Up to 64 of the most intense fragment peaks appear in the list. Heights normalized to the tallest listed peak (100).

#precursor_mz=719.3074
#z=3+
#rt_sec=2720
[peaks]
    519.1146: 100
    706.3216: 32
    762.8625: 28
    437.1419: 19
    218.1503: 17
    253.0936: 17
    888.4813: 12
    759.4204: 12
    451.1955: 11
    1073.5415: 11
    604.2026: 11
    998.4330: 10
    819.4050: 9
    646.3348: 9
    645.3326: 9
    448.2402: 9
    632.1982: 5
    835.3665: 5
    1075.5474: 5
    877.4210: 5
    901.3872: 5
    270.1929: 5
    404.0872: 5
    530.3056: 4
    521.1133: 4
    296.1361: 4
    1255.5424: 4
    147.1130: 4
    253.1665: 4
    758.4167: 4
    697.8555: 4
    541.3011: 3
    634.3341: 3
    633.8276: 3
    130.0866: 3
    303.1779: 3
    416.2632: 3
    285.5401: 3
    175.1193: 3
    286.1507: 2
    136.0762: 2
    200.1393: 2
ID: HDC[Trioxidation]DLLREQYEEETEAK
Estimated confidence: 0.90
Elemental formula: C87H134N24O38S | Theoretical neutral mass: 2154.9012 Da | Precursor mass error: -0.4 ppm | Share of listed intensity explained: 69% | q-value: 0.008 | Source protein: Myosin-7 (Myh7, Q91Z83) | Protein positions: 1338-1354 | Species: Mus musculus | Neutral mass: 2154.900 Da | Order not fixed by the main ion series: H1-D2, L6-R7, E8-Q9, T14-E15
Assigned peaks: 519.1146 b4; 706.3216 y6; 762.8625 y12^2; 218.1503 y2; 253.0936 b2; 451.1955 b7^2; 604.2026 a5; 998.4330 y8; 819.4050 y13^2; 448.2402 y4; 632.1982 b5; 835.3665 y7; 901.3872 b7; 270.1929 int(LR); 404.0872 b3; 1255.5424 y10; 147.1130 y1; 130.0866 y1-17; 286.1507 int(RE); 136.0762 Imm-Y; 200.1393 y2-18

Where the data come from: Taxon: Mus musculus. Recorded for this sample: material: soleus muscle fiber sarcoplasm, laser-microdissected; extract: tryptic digest. Digested with trypsin. MS instrument: Q Exactive.